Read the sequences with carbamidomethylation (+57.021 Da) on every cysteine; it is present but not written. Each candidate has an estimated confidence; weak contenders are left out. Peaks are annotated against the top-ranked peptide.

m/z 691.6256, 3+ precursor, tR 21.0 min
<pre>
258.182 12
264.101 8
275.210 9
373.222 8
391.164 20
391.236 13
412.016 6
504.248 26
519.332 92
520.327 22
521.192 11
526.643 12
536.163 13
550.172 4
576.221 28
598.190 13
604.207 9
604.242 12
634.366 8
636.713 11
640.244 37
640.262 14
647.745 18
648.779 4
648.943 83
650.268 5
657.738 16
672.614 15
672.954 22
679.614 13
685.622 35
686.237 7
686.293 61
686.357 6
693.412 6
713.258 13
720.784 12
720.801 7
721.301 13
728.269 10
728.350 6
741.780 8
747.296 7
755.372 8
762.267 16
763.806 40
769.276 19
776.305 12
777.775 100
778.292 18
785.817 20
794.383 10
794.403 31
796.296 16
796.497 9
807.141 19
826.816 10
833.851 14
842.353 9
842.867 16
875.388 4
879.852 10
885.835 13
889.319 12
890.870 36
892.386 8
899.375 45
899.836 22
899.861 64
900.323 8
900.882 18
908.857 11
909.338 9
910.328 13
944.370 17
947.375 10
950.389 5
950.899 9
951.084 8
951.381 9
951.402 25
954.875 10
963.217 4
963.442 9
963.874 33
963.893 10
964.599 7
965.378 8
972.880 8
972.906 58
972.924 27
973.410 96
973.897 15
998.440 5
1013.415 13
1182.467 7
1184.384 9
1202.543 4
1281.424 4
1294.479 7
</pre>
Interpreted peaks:
275.210 y(2)
519.332 y(4)
634.366 y(5)
794.383 y(6)
947.375 y(7)
720.784 y(12)^2+
899.375 y(15)^2+
972.906 y(16)^2+
648.943 y(16)^3+
391.164 b(4)
504.248 b(5)
963.874 b(17)^2+
258.182 y(2)-17
776.305 y(13)-18^2+
890.870 y(15)-17^2+
963.893 y(16)-18^2+
954.875 b(17)-18^2+
685.622 p-18^3+
973.410 y(16)^2+ iso1
ID: GAFDLETTGYADCDPFKK + a calcium ion in place of two protons (+37.947 Da) (site open)
Conf.: 90%
Measured neutral mass: 2071.855 Da

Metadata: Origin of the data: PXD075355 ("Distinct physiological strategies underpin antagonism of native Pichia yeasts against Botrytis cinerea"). The study's record names Pichia kudriavzevii and Pichia kluyveri. enzyme=trypsin. Mass spectrometer used: timsTOF Pro.